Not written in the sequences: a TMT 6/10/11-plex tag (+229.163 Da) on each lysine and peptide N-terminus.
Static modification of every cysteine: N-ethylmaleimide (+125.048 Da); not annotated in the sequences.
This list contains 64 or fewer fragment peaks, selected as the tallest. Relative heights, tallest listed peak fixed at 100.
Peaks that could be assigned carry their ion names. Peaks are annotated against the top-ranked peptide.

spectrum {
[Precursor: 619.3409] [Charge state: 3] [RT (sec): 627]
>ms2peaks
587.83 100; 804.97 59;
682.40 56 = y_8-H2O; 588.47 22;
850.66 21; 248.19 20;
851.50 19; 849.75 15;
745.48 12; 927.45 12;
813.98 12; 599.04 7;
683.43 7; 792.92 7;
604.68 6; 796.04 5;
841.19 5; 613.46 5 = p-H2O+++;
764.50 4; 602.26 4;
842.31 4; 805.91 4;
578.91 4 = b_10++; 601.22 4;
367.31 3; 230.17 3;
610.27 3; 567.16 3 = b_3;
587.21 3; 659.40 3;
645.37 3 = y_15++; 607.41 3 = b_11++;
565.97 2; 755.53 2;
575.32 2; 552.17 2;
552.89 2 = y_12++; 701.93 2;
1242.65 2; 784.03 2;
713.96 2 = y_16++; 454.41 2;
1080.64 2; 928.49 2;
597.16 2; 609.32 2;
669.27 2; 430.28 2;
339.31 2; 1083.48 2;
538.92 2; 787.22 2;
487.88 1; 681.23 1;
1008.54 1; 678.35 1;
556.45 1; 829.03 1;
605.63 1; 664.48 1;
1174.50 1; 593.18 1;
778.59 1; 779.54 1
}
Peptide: AEHAGGPPLPGAGAAPTR 95%
Calculated monoisotopic mass: 1854.9903 Da
Matched intensity: 16%
Bond coverage: 5 of 17
Measured neutral mass: 1855.001 Da
Order not shown by the fragments: A1-E2, A4-G6, P7-P10, A12-R18

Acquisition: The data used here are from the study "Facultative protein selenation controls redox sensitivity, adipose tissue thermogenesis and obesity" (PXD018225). Sample organism: Mus musculus. Enzyme used for proteolysis: trypsin. These are CID spectra acquired on LTQ Orbitrap Velos. Expect fragment mass errors of up to 0.5 m/z.